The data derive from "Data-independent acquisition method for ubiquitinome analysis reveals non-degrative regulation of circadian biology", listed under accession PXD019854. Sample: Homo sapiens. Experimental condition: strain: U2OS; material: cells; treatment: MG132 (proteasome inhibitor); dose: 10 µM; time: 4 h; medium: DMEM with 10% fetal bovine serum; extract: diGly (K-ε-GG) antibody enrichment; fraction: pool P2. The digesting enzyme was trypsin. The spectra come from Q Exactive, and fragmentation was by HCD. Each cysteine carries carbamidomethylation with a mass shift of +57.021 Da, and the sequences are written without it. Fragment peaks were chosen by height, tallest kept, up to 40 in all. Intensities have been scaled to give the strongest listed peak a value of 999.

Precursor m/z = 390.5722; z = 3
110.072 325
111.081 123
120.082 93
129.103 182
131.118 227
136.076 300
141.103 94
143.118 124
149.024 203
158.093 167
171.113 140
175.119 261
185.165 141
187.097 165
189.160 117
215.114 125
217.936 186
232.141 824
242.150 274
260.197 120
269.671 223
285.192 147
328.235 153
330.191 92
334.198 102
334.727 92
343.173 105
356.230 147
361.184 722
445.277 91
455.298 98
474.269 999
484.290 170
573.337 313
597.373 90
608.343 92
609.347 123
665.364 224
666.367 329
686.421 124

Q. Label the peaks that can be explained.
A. 175.119 is y1, 232.141 is y2, 361.184 is y3, 474.269 is y4, 573.337 is y5, 686.421 is y6, 242.150 is b2, 484.290 is b3, 597.373 is b4, 158.093 is y1-NH3, 215.114 is y2-NH3, 343.173 is y3-H2O, 328.235 is int. K[GG]L-CO, 356.230 is int. K[GG]L, 455.298 is int. K[GG]LV

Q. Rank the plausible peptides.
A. IQK[GG]LVLEGR
Match probability: 99%

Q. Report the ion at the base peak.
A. It is y4 at m/z 474.269: the last 4 residues (LEGR), charge 1+.

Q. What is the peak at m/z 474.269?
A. m/z 474.269 is labelled y4, which refers to the last 4 residues (LEGR), charge 1+.